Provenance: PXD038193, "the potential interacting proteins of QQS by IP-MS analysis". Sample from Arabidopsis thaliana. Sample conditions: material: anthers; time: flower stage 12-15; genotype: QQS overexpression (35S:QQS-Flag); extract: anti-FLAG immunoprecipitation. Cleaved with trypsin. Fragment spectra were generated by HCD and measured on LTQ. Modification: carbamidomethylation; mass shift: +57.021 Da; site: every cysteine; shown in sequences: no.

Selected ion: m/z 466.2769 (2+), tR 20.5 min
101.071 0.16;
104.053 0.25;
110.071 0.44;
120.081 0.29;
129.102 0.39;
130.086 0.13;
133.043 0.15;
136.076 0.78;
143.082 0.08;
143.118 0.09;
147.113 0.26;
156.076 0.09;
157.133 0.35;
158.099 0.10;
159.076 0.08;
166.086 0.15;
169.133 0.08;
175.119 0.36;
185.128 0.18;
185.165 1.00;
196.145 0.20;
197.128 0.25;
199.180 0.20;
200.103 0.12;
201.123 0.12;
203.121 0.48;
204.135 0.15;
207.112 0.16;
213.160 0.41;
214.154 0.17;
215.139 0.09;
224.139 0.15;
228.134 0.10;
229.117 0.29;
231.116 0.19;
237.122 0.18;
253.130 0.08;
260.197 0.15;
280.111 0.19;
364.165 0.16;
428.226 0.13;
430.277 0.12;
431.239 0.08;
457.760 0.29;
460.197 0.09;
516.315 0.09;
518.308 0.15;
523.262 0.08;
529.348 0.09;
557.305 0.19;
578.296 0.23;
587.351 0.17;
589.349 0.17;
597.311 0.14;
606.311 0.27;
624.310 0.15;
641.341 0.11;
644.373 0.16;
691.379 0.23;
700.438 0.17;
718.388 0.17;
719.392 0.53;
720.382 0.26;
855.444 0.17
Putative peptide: VIIGSSDLK
ID confidence: 0.95
Chemical formula: C41H74N10O14
Theoretical neutral mass: 930.5386 Da
Mass error: +0.7 ppm
Share of listed intensity explained: 25%
Backbone bonds with an ion: 4 of 8
From protein: DEAD-box ATP-dependent RNA helicase 20 (RH20, Q9C718)
Species: Arabidopsis thaliana
Order not fixed by the main ion series: V1-I2, G4-D7
What each peak is: [(129.102, "y1-H2O"), (130.086, "y1-NH3"), (147.113, "y1"), (185.165, "a2"), (213.160, "b2"), (260.197, "y2"), (457.760, "prec-NH3^2+"), (606.311, "y6"), (719.392, "y7")]